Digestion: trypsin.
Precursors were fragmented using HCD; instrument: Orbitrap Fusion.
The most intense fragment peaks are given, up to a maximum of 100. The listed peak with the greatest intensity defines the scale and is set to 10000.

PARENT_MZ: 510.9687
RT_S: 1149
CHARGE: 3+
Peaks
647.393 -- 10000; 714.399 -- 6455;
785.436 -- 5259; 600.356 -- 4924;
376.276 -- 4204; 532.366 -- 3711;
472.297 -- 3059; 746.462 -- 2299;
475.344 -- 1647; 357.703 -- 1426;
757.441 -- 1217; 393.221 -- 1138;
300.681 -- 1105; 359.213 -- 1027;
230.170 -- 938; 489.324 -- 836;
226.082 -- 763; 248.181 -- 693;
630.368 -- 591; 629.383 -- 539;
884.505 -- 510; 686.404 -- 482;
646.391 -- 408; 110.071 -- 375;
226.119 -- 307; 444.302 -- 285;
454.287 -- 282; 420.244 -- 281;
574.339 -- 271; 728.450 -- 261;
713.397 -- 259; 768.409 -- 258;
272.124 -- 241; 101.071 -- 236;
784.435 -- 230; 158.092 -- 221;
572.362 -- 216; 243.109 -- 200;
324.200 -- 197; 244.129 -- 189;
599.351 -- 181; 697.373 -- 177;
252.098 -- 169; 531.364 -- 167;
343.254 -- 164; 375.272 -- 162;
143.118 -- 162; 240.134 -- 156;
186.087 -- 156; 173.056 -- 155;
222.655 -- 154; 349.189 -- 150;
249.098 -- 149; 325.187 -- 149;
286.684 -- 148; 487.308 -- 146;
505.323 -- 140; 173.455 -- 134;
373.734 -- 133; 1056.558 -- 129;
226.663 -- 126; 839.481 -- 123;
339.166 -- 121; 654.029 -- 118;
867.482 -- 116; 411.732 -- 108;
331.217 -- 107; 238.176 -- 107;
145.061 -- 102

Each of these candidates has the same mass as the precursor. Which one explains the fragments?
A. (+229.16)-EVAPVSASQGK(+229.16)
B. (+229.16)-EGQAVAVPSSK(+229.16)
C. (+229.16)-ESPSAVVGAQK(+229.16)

Answer: B

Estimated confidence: 0.99
Ions assigned:
376.276	y1 +K(+229.16)
647.393	y4 +PSS
324.200	y4^2+
746.462	y5 +V
373.734	y5^2+
359.213	b1 +(+229.16)-E
714.399	b5
785.436	b6 +A
884.505	b7 +V
629.383	y4-18
630.368	y4-17
728.450	y5-18
697.373	b5-17
768.409	b6-17
867.482	b7-17
331.217	a1
686.404	a5
757.441	a6
158.092	internal GQ-28
186.087	internal GQ
272.124	internal PSS
101.071	immonium Q
230.170	tag ion